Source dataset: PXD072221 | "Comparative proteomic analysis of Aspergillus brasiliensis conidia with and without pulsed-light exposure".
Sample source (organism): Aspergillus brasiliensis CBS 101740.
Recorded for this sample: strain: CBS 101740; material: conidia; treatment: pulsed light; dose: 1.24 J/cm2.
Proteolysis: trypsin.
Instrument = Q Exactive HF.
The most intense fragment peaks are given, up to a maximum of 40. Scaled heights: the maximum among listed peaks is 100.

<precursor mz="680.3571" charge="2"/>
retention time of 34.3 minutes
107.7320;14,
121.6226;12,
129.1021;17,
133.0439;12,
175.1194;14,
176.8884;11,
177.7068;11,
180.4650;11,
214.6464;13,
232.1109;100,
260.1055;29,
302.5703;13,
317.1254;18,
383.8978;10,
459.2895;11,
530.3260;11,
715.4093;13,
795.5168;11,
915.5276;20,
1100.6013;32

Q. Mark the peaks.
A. 129.1021 -> y1-H2O, 133.0439 -> a1, 232.1109 -> a2, 260.1055 -> b2, 317.1254 -> b3, 459.2895 -> y4, 530.3260 -> y5, 715.4093 -> y7, 915.5276 -> y9, 1100.6013 -> y11

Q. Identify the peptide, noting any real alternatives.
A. C[+57.0215]VGQSLNAAAQLK
Estimated probability: 0.99

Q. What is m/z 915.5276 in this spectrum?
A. m/z 915.5276 is labelled y9, which refers to the last 9 residues (SLNAAAQLK), charge 1+.

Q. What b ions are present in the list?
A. b2 and b3.